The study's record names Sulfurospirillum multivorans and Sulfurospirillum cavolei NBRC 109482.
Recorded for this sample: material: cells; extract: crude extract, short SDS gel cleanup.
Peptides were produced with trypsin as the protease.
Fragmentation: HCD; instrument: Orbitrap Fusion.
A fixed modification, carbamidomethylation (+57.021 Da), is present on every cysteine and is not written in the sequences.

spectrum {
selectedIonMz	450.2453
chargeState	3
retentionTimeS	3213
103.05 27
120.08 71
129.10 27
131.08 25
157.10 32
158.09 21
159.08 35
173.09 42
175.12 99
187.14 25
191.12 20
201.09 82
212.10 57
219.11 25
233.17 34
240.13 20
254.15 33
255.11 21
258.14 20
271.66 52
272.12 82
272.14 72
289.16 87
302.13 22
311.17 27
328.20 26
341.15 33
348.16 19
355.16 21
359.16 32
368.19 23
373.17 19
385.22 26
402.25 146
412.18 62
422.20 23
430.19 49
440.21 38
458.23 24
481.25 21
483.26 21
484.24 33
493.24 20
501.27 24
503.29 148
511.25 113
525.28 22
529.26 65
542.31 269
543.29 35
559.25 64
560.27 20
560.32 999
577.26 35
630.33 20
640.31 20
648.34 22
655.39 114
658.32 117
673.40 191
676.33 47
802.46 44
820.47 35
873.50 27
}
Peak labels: {"175.12": "y1 +R", "289.16": "y2 +N", "402.25": "y3 +L", "503.29": "y4 +T", "560.32": "y5 +G", "673.40": "y6 +I", "820.47": "y7 +F", "157.10": "b2 +VG", "258.14": "b3 +T", "458.23": "b5 +AE", "529.26": "b6 +A", "676.33": "b7 +F", "158.09": "y1-NH3", "272.14": "y2-NH3", "385.22": "y3-NH3", "542.31": "y5-H2O", "543.29": "y5-NH3", "271.66": "y5-H2O++", "655.39": "y6-H2O", "328.20": "y6-H2O++", "802.46": "y7-H2O", "873.50": "y8-H2O", "240.13": "b3-H2O", "311.17": "b4-H2O", "440.21": "b5-H2O", "511.25": "b6-H2O", "658.32": "b7-H2O", "129.10": "a2", "501.27": "a6", "648.34": "a7", "131.08": "internal GT-CO", "159.08": "internal GT", "173.09": "internal TA", "191.12": "internal AF-CO", "201.09": "internal AE", "219.11": "internal AF", "272.12": "internal AEA", "302.13": "internal TAE", "348.16": "internal EAF", "359.16": "internal GTAE", "373.17": "internal TAEA", "120.08": "imm(F)"}
Likeliest peptide: VGTAEAFIGTLNR, 0.99
Mass error: -0.4 ppm
Protein: N-terminal methylation protein (SMUL_2236, A0AA86ANE3)
Residues the ladder does not order: V1-G2, A4-E5